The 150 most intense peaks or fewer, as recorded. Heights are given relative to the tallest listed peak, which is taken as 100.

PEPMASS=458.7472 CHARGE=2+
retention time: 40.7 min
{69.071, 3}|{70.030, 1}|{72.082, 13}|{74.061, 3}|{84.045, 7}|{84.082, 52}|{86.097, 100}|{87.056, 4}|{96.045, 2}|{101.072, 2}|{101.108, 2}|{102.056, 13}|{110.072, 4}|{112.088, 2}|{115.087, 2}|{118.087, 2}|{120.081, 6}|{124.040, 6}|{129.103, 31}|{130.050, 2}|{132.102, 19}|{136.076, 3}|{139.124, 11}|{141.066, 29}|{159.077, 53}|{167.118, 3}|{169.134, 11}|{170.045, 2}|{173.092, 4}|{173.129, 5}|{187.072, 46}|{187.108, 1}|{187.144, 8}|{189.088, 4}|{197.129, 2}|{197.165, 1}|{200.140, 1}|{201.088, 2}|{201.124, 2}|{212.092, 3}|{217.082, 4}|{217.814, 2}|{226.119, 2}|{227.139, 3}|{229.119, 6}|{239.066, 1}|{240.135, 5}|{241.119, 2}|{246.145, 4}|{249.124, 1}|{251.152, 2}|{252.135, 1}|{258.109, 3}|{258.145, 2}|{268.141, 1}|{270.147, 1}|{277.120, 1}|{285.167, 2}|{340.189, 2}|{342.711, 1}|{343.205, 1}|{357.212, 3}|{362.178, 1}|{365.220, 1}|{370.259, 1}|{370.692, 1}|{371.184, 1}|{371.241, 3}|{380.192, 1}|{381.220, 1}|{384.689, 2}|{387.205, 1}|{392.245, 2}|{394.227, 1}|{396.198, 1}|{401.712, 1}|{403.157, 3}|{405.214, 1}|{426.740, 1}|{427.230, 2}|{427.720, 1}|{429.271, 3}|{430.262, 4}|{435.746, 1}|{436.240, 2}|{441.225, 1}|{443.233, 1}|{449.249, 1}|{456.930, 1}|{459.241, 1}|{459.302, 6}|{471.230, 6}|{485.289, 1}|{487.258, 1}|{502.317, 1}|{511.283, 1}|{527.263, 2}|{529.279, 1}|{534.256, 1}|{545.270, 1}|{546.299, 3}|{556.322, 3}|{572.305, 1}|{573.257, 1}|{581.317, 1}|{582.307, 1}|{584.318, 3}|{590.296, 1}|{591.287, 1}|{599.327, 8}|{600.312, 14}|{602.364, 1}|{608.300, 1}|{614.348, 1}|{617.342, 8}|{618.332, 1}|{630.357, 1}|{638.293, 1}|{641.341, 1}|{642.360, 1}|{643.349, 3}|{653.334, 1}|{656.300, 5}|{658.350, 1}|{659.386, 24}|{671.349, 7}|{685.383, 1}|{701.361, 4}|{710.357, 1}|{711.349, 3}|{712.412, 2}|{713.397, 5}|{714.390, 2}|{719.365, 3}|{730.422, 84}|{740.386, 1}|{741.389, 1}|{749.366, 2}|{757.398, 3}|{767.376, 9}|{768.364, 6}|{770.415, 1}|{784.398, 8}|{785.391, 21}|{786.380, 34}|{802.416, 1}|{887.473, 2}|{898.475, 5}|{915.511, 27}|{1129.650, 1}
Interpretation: GEAGRLSNI
P(correct): 99%
Alternatives: none in contention
Mods: none | Calculated monoisotopic mass: 915.4774 Da | Precursor mass error: +2.7 ppm | Bond coverage: 7 of 8 | Protein: N-acetyllactosaminide beta-1,3-N-acetylglucosaminyltransferase 2 (B3GNT2, Q9NY97) | Order taken from the database: G1-E2
Peak labels: 132.10 -> y1, 246.15 -> y2, 602.36 -> y5, 659.39 -> y6, 730.42 -> y7, 187.07 -> b2, 258.11 -> b3, 471.23 -> b5, 584.32 -> b6, 671.35 -> b7, 785.39 -> b8, 229.12 -> y2-NH3, 642.36 -> y6-NH3, 712.41 -> y7-H2O, 713.40 -> y7-NH3, 653.33 -> b7-H2O, 767.38 -> b8-H2O, 768.36 -> b8-NH3, 384.69 -> b8-NH3++, 159.08 -> a2, 556.32 -> a6, 643.35 -> a7, 757.40 -> a8, 173.09 -> internal EA-CO, 173.13 -> internal LS-CO, 201.09 -> internal EA, 201.12 -> internal LS, 285.17 -> internal AGR, 84.05 -> immonium E-H2O, 86.10 -> immonium L/I, 87.06 -> immonium N, 102.06 -> immonium E, 112.09 -> immonium R-NH3

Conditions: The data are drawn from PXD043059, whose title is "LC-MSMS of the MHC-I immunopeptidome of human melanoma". Sampled organism(s): Homo sapiens. Sample conditions: extract: MHC class I immunoprecipitated peptides. The workflow contained no protease digestion step. Instrument used: orbitrap.